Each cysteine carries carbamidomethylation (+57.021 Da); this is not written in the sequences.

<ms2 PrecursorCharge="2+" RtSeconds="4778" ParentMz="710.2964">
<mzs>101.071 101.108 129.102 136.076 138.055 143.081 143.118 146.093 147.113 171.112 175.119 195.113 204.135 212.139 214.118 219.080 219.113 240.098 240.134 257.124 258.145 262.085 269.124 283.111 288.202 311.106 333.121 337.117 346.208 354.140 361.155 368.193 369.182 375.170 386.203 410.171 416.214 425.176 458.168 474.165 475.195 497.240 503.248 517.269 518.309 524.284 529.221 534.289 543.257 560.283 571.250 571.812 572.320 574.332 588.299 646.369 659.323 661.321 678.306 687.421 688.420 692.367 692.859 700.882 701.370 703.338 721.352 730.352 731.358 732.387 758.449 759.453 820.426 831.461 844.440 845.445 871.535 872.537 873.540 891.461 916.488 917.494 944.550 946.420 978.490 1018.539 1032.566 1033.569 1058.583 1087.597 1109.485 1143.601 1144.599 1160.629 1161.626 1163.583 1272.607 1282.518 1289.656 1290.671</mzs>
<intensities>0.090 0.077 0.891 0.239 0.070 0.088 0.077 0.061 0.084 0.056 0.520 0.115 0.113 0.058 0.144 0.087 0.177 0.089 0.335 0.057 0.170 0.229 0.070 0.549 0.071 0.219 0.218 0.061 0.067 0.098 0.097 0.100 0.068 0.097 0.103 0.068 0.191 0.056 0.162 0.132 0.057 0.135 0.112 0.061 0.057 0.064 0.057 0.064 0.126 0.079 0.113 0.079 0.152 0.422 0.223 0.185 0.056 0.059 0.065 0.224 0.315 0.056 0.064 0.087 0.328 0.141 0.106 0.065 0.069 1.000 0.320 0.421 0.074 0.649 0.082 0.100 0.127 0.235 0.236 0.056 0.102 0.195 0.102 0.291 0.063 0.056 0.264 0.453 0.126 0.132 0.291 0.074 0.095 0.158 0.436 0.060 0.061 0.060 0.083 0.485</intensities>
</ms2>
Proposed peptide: M[+15.9949]YYDQDANLDR
Posterior probability: 99%
Monoisotopic mass: 1418.5772 Da
Precursor mass error: +0.7 ppm
Cleavages seen: 5 of 10
Order taken from the database: M1-Y2, D4-Q5, D6-A7, N8-D10
Ions assigned: 283.111 is a2, 175.119 is y1, 946.420 is y8, 1109.485 is y9, 136.076 is imm Y, 311.106 is b2, 703.338 is y6, 474.165 is b3, 386.203 is y3-17, 101.071 is imm Q, 410.171 is b3-64, 517.269 is y4
Apparently also in the isolation window: KEQCLALGTQLR/2 at m/z 708.88, with 258.145 is b2, 288.202 is y2, 574.332 is y5, 730.352 is b6, 758.449 is y7, 871.535 is y8

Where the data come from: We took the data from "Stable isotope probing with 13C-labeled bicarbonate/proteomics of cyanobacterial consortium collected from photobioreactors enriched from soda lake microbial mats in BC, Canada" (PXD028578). Conditions of this sample: organism: cyanobacterial consortium (Candidatus Phormidium alkaliphilum with heterotrophic bacteria); material: cell pellet; treatment: 13C-bicarbonate (2% 13C); setting: stirred photobioreactor, 16:8 h light:dark. Proteins were proteolysed with trypsin. MS instrument: Q Exactive | fragmentation: HCD.